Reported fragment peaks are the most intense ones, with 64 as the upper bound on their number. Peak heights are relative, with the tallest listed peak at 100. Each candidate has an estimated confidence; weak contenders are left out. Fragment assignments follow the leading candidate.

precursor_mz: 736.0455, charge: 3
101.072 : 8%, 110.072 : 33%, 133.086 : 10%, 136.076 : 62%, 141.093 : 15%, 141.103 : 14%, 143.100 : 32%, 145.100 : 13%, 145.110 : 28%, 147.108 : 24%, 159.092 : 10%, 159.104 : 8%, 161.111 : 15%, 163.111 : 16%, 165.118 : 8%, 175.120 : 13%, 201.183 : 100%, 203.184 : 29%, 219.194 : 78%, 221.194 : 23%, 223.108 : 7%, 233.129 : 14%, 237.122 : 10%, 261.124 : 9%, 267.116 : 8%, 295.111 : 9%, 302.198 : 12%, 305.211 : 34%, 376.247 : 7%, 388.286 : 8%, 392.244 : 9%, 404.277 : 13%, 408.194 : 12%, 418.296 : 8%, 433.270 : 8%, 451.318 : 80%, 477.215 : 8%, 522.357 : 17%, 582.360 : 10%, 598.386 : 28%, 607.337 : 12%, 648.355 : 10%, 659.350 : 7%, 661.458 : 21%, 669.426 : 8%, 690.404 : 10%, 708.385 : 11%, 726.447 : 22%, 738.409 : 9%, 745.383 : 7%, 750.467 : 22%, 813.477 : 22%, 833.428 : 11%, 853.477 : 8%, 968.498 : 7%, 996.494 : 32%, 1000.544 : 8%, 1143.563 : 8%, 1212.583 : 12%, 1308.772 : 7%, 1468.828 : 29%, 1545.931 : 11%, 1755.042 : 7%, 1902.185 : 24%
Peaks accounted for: 451.32 is y1 +K(+304.21), 598.39 is y2 +F, 669.43 is y3 +A, 726.45 is y4 +G, 813.48 is y5 +S, 392.24 is b1 +(+304.21)-S, 607.34 is b3 +SQ, 833.43 is b5 +EP, 996.49 is b6 +Y, 1143.56 is b7 +F, 1212.58 is b8-H2O, 968.50 is a6, 408.19 is int(PYF), 101.07 is Imm-Q, 136.08 is Imm-Y, 305.21 is intact tag
Rank 1: (+304.21)-SSQEPYFSYSGAFK(+304.21)
Reliability: very high
Also possible: none
Bond coverage: 10 of 13 | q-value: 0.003 | From protein: Lactotransferrin (LTF, P02788) | Residues: 203-216 | Measured neutral mass: 2205.115 Da | Order taken from the database: S2-Q3, E4-P5, S8-Y9

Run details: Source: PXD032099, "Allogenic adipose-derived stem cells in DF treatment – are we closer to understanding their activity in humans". The sample analysed here came from Homo sapiens. The sample: material: wound scraping; clinical group: neuropathic diabetic foot ulcer. The protease used was trypsin. Measured on Q Exactive. The peak lists were processed by MaxQuant, which moves fragments of known charge to their 1+ m/z.